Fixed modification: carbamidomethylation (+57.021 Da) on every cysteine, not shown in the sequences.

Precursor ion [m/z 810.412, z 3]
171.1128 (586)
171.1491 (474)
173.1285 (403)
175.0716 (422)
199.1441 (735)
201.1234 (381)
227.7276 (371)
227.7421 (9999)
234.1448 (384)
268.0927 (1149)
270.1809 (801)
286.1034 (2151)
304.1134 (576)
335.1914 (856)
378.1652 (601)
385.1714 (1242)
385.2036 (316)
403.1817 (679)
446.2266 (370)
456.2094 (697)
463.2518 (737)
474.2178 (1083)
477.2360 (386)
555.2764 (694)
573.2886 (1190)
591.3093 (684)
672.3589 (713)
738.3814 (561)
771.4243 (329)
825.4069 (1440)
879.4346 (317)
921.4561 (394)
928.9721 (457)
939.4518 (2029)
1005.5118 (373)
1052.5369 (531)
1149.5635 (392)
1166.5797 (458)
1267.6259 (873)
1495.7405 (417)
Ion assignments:
ion	m/z
y2	234.1448
y3	335.1914
y4	463.2518
y5	591.3093
y6	738.3814
y7	825.4069
y8	939.4518
y9	1052.5369
y10	1166.5797
y11	1267.6259
y13	1495.7405
y15 2+	879.4346
y16 2+	928.9721
b3	304.1134
b4	403.1817
b5	474.2178
b6	573.2886
b7	672.3589
b8	771.4243
y4-NH3	446.2266
y18-NH3 2+	1005.5118
b3-H2O	286.1034
b4-H2O	385.1714
b5-H2O	456.2094
b6-H2O	555.2764
a2	175.0716
int VA	171.1128
int VV-CO	171.1491
int TV-CO	173.1285
int VV	199.1441
int TV	201.1234
int VAV	270.1809
int VYD	378.1652
int VVYD	477.2360
ID: DSTVAVVVYDITNLNSFQQTSK - near certain, 99%
Modifications: none; Formula: C106H169N27O38; Calculated monoisotopic mass: 2428.2122 Da; Backbone bonds with an ion: 17 of 21; Order not fixed by the main ion series: D1-T3, D10-I11, S21-K22

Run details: The proteins underwent trypsin digestion. The peptide ions were fragmented by HCD.